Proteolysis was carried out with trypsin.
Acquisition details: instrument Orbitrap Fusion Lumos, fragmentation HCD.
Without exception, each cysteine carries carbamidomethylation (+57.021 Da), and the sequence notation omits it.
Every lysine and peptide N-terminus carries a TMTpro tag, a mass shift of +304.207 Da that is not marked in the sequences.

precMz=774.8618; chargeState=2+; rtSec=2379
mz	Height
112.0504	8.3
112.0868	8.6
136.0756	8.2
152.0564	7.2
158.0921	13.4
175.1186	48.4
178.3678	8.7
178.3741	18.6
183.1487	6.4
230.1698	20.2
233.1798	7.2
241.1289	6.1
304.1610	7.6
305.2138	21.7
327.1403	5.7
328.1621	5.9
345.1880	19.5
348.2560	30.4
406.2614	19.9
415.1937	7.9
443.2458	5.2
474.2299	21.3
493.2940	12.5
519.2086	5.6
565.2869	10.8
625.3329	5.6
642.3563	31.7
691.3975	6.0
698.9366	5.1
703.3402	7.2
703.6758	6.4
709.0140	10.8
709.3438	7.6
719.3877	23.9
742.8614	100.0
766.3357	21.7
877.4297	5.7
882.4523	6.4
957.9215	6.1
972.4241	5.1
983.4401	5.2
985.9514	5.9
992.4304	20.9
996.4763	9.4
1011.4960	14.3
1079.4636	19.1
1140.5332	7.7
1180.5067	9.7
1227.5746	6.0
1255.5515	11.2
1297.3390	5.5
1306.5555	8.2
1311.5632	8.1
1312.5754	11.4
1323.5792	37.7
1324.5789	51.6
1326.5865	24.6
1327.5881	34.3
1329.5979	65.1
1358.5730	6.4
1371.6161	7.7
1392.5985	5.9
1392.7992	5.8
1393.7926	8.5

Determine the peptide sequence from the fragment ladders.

Precursor record: m/z 774.8618 | charge 2+ | neutral mass 1547.709 Da.

The b series is read from the N-terminus and starts from a proton (1.007):
b1 406.2614: +405.2541 = T with the terminal +304.21
b2 493.2940: +87.0326 = S
b4 719.3877: +226.0937 = a gap that fits E + P (order open)
b5 882.4523: +163.0646 = Y
b6 1011.4960: +129.0437 = E
b7 1140.5332: +129.0372 = E
b8 1227.5746: +87.0414 = S
(MH+ - H2O) less the final b ion: 303.13 = a gap that fits M(+15.99) + R (order open)

Partial sequence: TS{226.0937}YEES{303.13}.

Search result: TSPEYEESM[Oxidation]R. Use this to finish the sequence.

PE accounts for the 226.0937 gap (calc. 226.095).
M[Oxidation]R accounts for the 303.13 gap (calc. 303.137).
Calculated mass 1547.710 Da; observed 1547.709 Da.

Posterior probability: 99%
Peak identities:
742.8614 → precursor-CH4SO 2+
175.1186 → y(1)
719.3877 → b(4)
766.3357 → y(6)-CH4SO
305.2138 → whole tag
474.2299 → y(4)-CH4SO
992.4304 → y(8)-CH4SO
406.2614 → b(1)
345.1880 → y(3)-CH4SO
1079.4636 → y(9)-CH4SO
1011.4960 → b(6)
158.0921 → y(1)-NH3
493.2940 → b(2)
112.0868 → imm R-NH3
136.0756 → imm Y
1140.5332 → b(7)
882.4523 → b(5)
691.3975 → a(4)
1227.5746 → b(8)